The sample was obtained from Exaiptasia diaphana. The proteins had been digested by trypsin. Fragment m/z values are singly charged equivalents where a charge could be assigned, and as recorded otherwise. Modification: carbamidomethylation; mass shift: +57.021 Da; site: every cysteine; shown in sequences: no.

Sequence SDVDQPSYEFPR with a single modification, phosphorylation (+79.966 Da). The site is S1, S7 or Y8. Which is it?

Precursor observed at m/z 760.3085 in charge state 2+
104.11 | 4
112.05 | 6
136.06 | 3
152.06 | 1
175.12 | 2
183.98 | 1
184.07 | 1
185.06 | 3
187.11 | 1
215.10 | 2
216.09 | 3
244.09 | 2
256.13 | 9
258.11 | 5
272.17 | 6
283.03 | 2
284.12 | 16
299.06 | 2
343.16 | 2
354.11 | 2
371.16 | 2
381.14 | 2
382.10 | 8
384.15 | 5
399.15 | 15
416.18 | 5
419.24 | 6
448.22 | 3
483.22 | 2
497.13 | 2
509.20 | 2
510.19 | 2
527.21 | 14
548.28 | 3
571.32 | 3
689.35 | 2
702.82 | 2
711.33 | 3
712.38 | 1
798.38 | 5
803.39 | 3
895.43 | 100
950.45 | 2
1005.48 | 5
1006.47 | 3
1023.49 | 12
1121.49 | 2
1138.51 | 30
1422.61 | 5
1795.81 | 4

Evidence: y7+ at 895.43, y8+ at 1023.49 and y9+ at 1138.51. Fits S1. Does not fit S7. The signal assigned to y7+ at 895.43, y8+ at 1023.49 and y9+ at 1138.51 is compatible with S1 and not with Y8. Localized to S1: S[+79.9663]DVDQPSYEFPR.

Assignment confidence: 99%
Interpreted peaks: y1+ = 175.12; b2-H3PO4+ = 185.06; int DV-CO = 187.11; int DV = 215.10; int DQ = 244.09; y2+ = 272.17; b2+ = 283.03; b3-H3PO4+ = 284.12; int VDQ = 343.16; a3+ = 354.11; b3+ = 382.10; b4-H3PO4+ = 399.15; y3+ = 419.24; y7++ = 448.22; b4+ = 497.13; b5-H3PO4+ = 527.21; y4+ = 548.28; y6+ = 798.38; y7+ = 895.43; y8-H2O+ = 1005.48; y8-NH3+ = 1006.47; y8+ = 1023.49; y9-NH3+ = 1121.49; y9+ = 1138.51